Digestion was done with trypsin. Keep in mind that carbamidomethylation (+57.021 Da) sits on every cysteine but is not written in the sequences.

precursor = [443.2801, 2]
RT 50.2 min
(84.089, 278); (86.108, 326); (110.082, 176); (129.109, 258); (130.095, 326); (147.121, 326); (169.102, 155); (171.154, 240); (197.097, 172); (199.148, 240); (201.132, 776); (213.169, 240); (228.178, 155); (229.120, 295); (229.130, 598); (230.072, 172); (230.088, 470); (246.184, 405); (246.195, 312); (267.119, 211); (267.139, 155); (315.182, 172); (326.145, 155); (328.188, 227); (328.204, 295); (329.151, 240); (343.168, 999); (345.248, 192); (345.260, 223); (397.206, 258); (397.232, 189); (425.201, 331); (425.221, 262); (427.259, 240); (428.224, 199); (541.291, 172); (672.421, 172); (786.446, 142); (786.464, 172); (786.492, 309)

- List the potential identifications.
  - VNDIVVVK, 98%

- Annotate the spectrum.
  y2 (246.184) | y6-17(2+) (328.204) | b3 (329.151) | y3 (345.248) | b4-17 (425.201) | b5 (541.291) | y6 (672.421) | y7 (786.464)

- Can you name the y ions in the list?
  y2, y3, y6 and y7.